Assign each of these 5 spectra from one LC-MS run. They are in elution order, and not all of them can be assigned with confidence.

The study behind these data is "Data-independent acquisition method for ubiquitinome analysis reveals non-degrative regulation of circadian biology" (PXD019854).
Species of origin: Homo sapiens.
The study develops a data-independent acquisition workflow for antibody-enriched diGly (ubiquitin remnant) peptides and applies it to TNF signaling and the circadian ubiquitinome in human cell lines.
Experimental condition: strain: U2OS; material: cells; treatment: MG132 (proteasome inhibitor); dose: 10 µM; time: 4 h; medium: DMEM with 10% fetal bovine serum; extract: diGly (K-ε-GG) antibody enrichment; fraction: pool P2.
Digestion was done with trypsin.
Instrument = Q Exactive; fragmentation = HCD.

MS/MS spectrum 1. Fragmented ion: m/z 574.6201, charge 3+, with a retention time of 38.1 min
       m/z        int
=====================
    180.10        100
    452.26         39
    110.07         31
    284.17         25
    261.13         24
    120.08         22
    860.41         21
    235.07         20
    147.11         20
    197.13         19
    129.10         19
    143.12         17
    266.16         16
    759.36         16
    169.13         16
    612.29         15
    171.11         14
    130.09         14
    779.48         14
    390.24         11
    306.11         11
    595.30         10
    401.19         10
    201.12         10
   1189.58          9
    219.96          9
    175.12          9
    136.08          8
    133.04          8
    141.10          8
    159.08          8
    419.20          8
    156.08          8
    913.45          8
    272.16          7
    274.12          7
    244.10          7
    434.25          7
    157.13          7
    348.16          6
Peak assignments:
| m/z | ion |
|---|---|
| 147.11 | y1 +K |
| 284.17 | y2 +H |
| 452.26 | y4 +PA |
| 612.29 | y5 +C[+57.0215] |
| 759.36 | y6 +F |
| 860.41 | y7 +T |
| 1189.58 | y9 +SK[+114.0429] |
| 595.30 | y9(2+) |
| 261.13 | b2 +LM[+15.9949] |
| 348.16 | b3 +S |
| 419.20 | b4 +A |
| 129.10 | y1-H2O |
| 130.09 | y1-NH3 |
| 266.16 | y2-H2O |
| 434.25 | y4-H2O |
| 197.13 | b2-CH4SO |
| 401.19 | b4-H2O |
| 159.08 | internal-SA |
| 201.12 | internal-IS |
| 235.07 | internal-M[+15.9949]S |
| 272.16 | internal-SAI |
| 306.11 | internal-M[+15.9949]SA |
| 110.07 | imm(H) |
| 120.08 | imm(F) |
| 133.04 | imm(C(cam)) |
Top hit: LM[+15.9949]SAISK[+114.0429]TFC[+57.0215]PAHK with an M+1 precursor 0.90

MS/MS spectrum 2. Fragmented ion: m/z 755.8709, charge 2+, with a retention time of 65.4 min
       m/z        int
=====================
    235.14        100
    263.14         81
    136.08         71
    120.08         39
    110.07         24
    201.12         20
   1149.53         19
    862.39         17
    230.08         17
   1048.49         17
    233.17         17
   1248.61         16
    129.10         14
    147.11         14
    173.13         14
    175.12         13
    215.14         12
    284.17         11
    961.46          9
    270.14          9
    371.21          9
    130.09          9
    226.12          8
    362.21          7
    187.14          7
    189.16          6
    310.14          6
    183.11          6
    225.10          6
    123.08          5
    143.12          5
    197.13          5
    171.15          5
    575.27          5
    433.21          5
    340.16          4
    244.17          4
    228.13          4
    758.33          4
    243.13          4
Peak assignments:
| m/z | ion |
|---|---|
| 147.11 | y1 +K |
| 284.17 | y2 +H |
| 371.21 | y3 +S |
| 862.39 | y6 +SW[+31.9898]W |
| 961.46 | y7 +V |
| 1048.49 | y8 +S |
| 1149.53 | y9 +T |
| 575.27 | y9(2+) |
| 1248.61 | y10 +V |
| 263.14 | b2 +YV |
| 362.21 | b3 +V |
| 129.10 | y1-H2O |
| 130.09 | y1-NH3 |
| 758.33 | y5-NH3 |
| 235.14 | a2 |
| 173.13 | internal-VT-CO |
| 183.11 | internal-VT-H2O |
| 201.12 | internal-VT |
| 225.10 | internal-SH |
| 110.07 | imm(H) |
| 136.08 | imm(Y) |
Top hit: YVVTSVSW[+31.9898]WSHK 0.45 or YVVTSVSWW[+31.9898]SHK 0.45

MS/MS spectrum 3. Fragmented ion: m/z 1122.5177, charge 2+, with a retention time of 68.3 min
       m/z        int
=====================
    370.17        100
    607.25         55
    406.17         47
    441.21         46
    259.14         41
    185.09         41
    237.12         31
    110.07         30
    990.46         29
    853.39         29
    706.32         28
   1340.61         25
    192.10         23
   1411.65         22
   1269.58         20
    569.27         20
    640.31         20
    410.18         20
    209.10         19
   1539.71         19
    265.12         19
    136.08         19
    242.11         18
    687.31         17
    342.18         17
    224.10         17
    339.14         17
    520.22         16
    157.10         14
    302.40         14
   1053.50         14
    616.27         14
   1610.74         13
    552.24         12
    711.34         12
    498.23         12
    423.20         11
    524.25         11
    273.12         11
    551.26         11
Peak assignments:
| m/z | ion |
|---|---|
| 406.17 | y3 +H[+15.9949]AY |
| 520.22 | y4 +N |
| 607.25 | y5 +S |
| 706.32 | y6 +V |
| 853.39 | y7 +F |
| 1053.50 | y9 +SL |
| 1269.58 | y11 +SE |
| 1340.61 | y12 +A |
| 1411.65 | y13 +A |
| 1539.71 | y15 +GA |
| 1610.74 | y16 +A |
| 990.46 | y20(2+) |
| 265.12 | b2 +YT |
| 616.27 | b6-H2O |
| 687.31 | b7-H2O |
| 237.12 | a2 |
| 157.10 | internal-PS-CO |
| 185.09 | internal-PS |
| 224.10 | internal-PSG-H2O |
| 242.11 | internal-PSG |
| 273.12 | internal-SGQ |
| 339.14 | internal-NH[+15.9949]A |
| 370.17 | internal-PSGQ |
| 441.21 | internal-PSGQA |
| 498.23 | internal-PSGQAG |
| 110.07 | imm(H) |
| 136.08 | imm(Y) |
Top hit: YTPSGQAGAAASESLFVSNH[+15.9949]AY 0.70 or anything else 0.30

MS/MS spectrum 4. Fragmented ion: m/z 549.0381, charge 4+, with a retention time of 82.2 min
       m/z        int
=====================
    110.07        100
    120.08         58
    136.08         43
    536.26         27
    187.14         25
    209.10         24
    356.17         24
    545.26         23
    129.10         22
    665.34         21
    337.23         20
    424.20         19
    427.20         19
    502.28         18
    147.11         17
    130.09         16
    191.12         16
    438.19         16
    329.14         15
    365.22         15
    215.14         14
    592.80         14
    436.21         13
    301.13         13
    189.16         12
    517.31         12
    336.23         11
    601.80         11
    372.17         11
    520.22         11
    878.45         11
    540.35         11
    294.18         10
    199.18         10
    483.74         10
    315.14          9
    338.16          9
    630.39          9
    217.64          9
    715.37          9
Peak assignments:
| m/z | ion |
|---|---|
| 147.11 | y1 +K |
| 294.18 | y2 +F |
| 365.22 | y3 +A |
| 502.28 | y4 +H |
| 665.34 | y5 +Y |
| 878.45 | y7 +NV |
| 356.17 | b3 +FAH |
| 438.19 | b8(2+) |
| 545.26 | b10(2+) +LT |
| 601.80 | b11(2+) +L |
| 715.37 | b13(2+) +LN |
| 129.10 | y1-H2O |
| 130.09 | y1-NH3 |
| 338.16 | b3-H2O |
| 536.26 | b10-H2O(2+) |
| 592.80 | b11-H2O(2+) |
| 191.12 | a2 |
| 187.14 | internal-LT-CO |
| 209.10 | internal-AH |
| 215.14 | internal-LT |
| 301.13 | internal-YH |
| 372.17 | internal-YHA |
| 110.07 | imm(H) |
| 120.08 | imm(F) |
| 136.08 | imm(Y) |
Top hit: FAHID[-18.0106]GDHLTLLNVYHAFK 0.40 or FAHIDGD[-18.0106]HLTLLNVYHAFK 0.40 or anything else 0.20

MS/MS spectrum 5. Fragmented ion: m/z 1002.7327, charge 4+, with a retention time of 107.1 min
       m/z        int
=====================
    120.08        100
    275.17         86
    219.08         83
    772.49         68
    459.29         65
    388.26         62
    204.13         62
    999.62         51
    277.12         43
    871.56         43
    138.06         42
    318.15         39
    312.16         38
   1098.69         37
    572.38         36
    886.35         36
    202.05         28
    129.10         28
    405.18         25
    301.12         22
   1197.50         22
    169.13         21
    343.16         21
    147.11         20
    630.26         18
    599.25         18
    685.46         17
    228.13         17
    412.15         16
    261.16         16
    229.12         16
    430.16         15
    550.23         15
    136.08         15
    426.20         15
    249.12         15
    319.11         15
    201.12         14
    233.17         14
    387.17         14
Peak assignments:
| m/z | ion |
|---|---|
| 147.11 | y1 +K |
| 204.13 | y2 +G |
| 275.17 | y3 +A |
| 388.26 | y4 +L |
| 459.29 | y5 +A |
| 572.38 | y6 +L |
| 685.46 | y7 +L |
| 772.49 | y8 +S |
| 871.56 | y9 +V |
| 999.62 | y10 +Q |
| 1098.69 | y11 +V |
| 886.35 | b8 |
| 1197.50 | b11 +PVD |
| 129.10 | y1-H2O |
| 201.12 | internal-SL |
| 228.13 | internal-QV |
| 229.12 | internal-DL |
| 233.17 | internal-LF-CO |
| 249.12 | internal-FE-CO |
| 261.16 | internal-LF |
| 277.12 | internal-FE |
| 301.12 | internal-AND |
| 312.16 | internal-PVD |
| 318.15 | internal-MVS |
| 319.11 | internal-GNM[+15.9949] |
| 343.16 | internal-NDL |
| 426.20 | internal-NPVD |
| 430.16 | internal-EAND |
| 120.08 | imm(F) |
| 136.08 | imm(Y) |
Top hit: AMVSYGM[+31.9898]NPVDLFEANDLFESGNM[+15.9949]TQVQVSLLALAGK 0.20 or AM[+31.9898]VSYGMNPVDLFEANDLFESGNM[+15.9949]TQVQVSLLALAGK 0.15 or anything else 0.65